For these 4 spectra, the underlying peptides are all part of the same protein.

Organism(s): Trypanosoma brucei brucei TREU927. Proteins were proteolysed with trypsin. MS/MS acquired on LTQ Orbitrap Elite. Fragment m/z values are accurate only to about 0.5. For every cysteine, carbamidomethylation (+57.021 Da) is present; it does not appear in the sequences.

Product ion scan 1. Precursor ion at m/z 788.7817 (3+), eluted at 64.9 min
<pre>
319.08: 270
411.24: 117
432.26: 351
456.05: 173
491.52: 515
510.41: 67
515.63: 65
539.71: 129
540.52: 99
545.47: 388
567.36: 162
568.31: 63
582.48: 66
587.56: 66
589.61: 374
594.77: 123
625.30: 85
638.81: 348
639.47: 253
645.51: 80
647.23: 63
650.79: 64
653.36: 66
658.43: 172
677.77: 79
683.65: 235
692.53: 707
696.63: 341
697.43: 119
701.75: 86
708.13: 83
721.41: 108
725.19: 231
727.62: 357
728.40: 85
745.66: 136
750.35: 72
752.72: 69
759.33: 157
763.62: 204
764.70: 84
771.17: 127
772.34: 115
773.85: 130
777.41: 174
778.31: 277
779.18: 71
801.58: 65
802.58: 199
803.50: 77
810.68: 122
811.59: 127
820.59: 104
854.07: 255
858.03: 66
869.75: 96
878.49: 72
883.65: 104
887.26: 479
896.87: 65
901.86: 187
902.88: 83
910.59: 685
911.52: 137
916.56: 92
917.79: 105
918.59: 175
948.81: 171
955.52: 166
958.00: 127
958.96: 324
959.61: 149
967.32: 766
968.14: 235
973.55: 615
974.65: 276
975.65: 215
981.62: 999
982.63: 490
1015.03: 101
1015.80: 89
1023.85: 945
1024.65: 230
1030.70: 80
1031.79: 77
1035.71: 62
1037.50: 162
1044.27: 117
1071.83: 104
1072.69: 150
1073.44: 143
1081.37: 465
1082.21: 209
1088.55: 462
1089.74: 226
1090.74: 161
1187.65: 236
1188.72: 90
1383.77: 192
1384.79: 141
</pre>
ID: TRPVLPVFAPVVDGNGSLLLDGK, probability 99%
Assigned peaks: 981.62 [b9], 1023.85 [b20(2+)], 967.32 [b19(2+)], 692.53 [y14(2+)], 910.59 [b8 or b18(2+)], 973.55 [y10], 491.52 [b9(2+)], 982.63 [b9 iso1], 1081.37 [b21(2+)], 1088.55 [y11], 545.47 [y5], 589.61 [b11(2+)], 727.62 [y15(2+)], 432.26 [y4], 638.81 [b12(2+)], 696.63 [b13(2+)], 974.65 [y10 iso1], 319.08 [y3], 854.07 [b17(2+)], 1187.65 [y12], 725.19 [b14(2+)], 1089.74 [y11 iso1], 763.62 [b7], 802.58 [y8], 1383.77 [y14], 456.05 [b8(2+)], 658.43 [y6], 955.52 [y10-H2O], 567.36 [b5], 1384.79 [y14 iso1], 810.68 [b16(2+)], 916.56 [y9], 1188.72 [y12 iso1], 764.70 [b7 iso1], 803.50 [y8 iso1], 568.31 [b5 iso1]

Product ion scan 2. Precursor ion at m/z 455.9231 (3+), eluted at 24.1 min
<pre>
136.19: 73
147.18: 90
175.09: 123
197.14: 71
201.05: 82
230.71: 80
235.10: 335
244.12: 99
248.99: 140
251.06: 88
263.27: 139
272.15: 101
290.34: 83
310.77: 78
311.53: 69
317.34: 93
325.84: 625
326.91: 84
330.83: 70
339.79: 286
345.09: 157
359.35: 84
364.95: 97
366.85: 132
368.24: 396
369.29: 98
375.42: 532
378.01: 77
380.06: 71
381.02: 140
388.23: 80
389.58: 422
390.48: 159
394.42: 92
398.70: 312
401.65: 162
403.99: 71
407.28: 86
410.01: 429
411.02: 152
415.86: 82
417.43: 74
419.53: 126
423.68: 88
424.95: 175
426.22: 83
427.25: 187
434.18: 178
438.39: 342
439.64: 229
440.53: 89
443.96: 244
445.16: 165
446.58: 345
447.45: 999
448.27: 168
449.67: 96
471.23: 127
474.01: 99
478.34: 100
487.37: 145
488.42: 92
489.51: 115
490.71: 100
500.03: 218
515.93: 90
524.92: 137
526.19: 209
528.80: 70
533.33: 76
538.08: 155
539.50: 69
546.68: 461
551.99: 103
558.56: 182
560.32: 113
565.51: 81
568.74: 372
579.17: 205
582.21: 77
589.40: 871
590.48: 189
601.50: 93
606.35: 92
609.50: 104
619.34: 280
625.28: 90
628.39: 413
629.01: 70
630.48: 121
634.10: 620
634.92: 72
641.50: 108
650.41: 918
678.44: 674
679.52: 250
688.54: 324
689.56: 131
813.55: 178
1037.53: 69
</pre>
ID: VMHPNVVETIVK, probability 95%
Assigned peaks: 589.40 [y5], 678.44 [b6], 634.10 [y11(2+)], 389.58 [b7(2+)], 368.24 [b3], 568.74 [y10(2+)], 688.54 [y6], 339.79 [b6(2+)], 679.52 [b6 iso1], 500.03 [y9(2+)], 590.48 [y5 iso1], 345.09 [y6(2+)], 689.56 [y6 iso1], 369.29 [b3 iso1], 394.42 [y7(2+)], 147.18 [y1], 359.35 [y3], 290.34 [b5(2+)], 330.83 [b6-H2O(2+)]

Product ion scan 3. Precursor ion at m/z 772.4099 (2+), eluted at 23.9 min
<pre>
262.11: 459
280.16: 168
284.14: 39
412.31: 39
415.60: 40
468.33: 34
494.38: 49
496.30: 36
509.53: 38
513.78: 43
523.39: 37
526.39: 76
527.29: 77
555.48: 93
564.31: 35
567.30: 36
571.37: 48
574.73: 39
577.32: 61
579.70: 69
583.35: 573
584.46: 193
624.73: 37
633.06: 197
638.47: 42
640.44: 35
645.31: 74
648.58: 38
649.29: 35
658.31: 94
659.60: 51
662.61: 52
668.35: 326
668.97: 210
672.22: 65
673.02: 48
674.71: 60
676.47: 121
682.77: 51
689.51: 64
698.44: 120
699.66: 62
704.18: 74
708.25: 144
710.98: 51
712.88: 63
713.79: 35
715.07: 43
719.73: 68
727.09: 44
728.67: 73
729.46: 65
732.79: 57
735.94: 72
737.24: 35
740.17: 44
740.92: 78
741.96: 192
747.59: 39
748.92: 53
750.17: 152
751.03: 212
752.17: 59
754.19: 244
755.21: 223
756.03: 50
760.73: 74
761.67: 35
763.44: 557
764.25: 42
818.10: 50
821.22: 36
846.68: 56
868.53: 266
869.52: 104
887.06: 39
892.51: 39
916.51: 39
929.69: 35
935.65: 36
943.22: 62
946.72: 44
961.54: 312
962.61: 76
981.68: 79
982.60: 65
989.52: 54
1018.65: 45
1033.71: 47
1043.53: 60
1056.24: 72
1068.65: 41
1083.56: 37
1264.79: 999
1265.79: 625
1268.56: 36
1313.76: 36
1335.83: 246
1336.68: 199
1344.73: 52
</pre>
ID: HAAPWLVADGHLTR, probability 99%
Assigned peaks: 1264.79 [y11], 1265.79 [y11 iso1], 583.35 [y5], 763.44 [p-H2O(2+)], 262.11 [b3-H2O], 668.35 [y12(2+)], 961.54 [b9], 868.53 [y8], 1335.83 [y12], 1336.68 [y12 iso1], 633.06 [y11(2+)], 584.46 [y5 iso1], 280.16 [b3], 676.47 [b6], 698.44 [y6], 869.52 [y8 iso1], 658.31 [b6-H2O], 981.68 [y9], 962.61 [b9 iso1], 526.39 [y4], 1018.65 [b10]

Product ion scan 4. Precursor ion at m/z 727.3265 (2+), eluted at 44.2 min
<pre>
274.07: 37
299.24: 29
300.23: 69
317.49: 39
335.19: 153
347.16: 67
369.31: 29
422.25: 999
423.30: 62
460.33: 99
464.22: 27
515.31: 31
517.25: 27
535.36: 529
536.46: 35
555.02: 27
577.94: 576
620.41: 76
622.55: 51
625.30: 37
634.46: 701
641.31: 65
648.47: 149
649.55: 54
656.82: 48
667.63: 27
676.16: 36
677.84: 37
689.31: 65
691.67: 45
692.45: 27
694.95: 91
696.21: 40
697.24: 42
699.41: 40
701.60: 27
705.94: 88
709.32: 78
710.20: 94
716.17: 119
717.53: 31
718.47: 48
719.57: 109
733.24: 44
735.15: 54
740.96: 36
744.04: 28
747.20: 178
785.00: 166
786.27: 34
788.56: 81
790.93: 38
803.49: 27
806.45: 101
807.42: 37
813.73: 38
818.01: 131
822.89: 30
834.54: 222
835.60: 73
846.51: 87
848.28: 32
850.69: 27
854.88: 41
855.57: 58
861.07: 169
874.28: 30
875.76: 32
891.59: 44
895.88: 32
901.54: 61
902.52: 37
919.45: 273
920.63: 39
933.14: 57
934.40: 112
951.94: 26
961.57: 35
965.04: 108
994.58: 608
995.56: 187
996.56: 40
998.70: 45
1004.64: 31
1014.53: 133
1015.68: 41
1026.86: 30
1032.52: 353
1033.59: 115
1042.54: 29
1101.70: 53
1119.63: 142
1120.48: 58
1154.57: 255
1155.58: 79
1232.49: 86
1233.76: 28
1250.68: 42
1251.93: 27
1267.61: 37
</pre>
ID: ADLCCDALLSMGK, probability 99%
Assigned peaks: 422.25 [y4], 634.46 [y11(2+)], 994.58 [y9], 577.94 [y10(2+)], 535.36 [y5], 1032.52 [b9], 919.45 [b8], 1154.57 [y10], 834.54 [y8], 995.56 [y9 iso1], 335.19 [y3], 648.47 [y6], 1119.63 [b10], 1014.53 [b9-H2O], 1033.59 [b9 iso1], 719.57 [y7], 806.45 [b7], 460.33 [b4], 1155.58 [y10 iso1], 620.41 [b5], 835.60 [y8 iso1], 300.23 [b3], 423.30 [y4 iso1], 1120.48 [b10 iso1], 649.55 [y6 iso1], 1015.68 [b9-H2O iso1], 920.63 [b8 iso1], 1267.61 [y11], 807.42 [b7 iso1], 536.46 [y5 iso1]

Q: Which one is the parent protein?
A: Protein kinase domain-containing protein (Tb10.6k15.1800, Q38AA0).

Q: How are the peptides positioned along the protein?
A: TRPVLPVFAPVVDGNGSLLLDGK (35-57), VMHPNVVETIVK (198-209), ADLCCDALLSMGK (379-391), HAAPWLVADGHLTR (470-483).

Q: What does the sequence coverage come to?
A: They account for 62 of the protein's 529 residues (12%).